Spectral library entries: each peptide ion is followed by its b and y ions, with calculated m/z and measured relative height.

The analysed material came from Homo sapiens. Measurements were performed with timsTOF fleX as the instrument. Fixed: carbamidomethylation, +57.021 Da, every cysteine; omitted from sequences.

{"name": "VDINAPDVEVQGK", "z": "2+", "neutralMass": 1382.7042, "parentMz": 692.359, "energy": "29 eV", "peaks": {"215.1026": [5, "b2"], "328.1867": [11, "b3"], "332.1928": [6, "y3"], "431.2613": [11, "y4"], "442.2296": [19, "b4"], "513.2667": [40, "b5"], "560.3038": [16, "y5"], "610.3195": [2, "b6"], "659.3723": [11, "y6"], "725.3464": [6, "b7"], "774.3992": [7, "y7"], "824.4149": [5, "b8"], "871.4520": [100, "y8"], "942.4891": [13, "y9"], "953.4575": [4, "b9"], "1052.5259": [7, "b10"], "1056.5320": [5, "y10"], "1169.6161": [8, "y11"], "1180.5845": [6, "b11"], "1284.6431": [2, "y12"]}}

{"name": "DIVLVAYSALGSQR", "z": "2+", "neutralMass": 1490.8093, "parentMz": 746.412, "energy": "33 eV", "peaks": {"229.1183": [19, "b2"], "303.1775": [27, "y2"], "328.1867": [45, "b3"], "390.2096": [43, "y3"], "441.2708": [100, "b4"], "447.2310": [60, "y4"], "540.3392": [36, "b5"], "560.3151": [25, "y5"], "611.3763": [54, "b6"], "631.3522": [36, "y6"], "718.3842": [58, "y7"], "774.4396": [25, "b7"], "861.4716": [11, "b8"], "881.4476": [69, "y8"], "932.5088": [12, "b9"], "952.4847": [77, "y9"], "1045.5928": [11, "b10"], "1051.5531": [45, "y10"], "1102.6143": [2, "b11"], "1164.6372": [39, "y11"], "1263.7056": [10, "y12"]}}

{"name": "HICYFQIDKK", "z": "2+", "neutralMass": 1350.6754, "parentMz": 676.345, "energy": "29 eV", "peaks": {"251.1503": [100, "b2"], "390.2347": [7, "y3"], "503.3188": [6, "y4"], "574.2442": [25, "b4"], "631.3774": [33, "y5"], "721.3126": [34, "b5"], "778.4457": [29, "y6"], "849.3712": [19, "b6"], "941.5091": [42, "y7"], "962.4553": [40, "b7"], "1077.4822": [30, "b8"], "1101.5398": [38, "y8"], "1214.6238": [28, "y9"]}}

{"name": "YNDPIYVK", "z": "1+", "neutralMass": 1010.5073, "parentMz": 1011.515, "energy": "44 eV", "peaks": {"393.1405": [29, "b3"], "409.2445": [33, "y3"], "490.1932": [23, "b4"], "603.2773": [28, "b5"], "619.3813": [100, "y5"], "734.4083": [27, "y6"], "766.3406": [24, "b6"], "848.4512": [21, "y7"], "865.4091": [36, "b7"]}}

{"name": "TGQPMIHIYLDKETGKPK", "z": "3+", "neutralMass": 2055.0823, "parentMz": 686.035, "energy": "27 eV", "peaks": {"287.1350": [57, "b3"], "659.3723": [43, "y6"], "765.3712": [27, "b7"], "771.4379": [34, "y13^2+"], "787.4672": [28, "y7"], "836.9582": [38, "y14^2+"], "885.4846": [100, "y15^2+"], "902.4942": [58, "y8"], "978.0246": [38, "y17^2+"]}}

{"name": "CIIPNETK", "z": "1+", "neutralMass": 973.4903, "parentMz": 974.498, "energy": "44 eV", "peaks": {"274.1220": [68, "b2"], "387.2061": [84, "b3"], "588.2988": [100, "y5"], "598.3018": [46, "b5"], "701.3828": [39, "y6"], "727.3444": [13, "b6"], "828.3920": [42, "b7"]}}

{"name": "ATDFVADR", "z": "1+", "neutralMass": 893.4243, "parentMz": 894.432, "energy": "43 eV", "peaks": {"435.1874": [100, "b4"], "534.2559": [43, "b5"], "605.2930": [54, "b6"], "607.3198": [56, "y5"], "722.3468": [51, "y6"]}}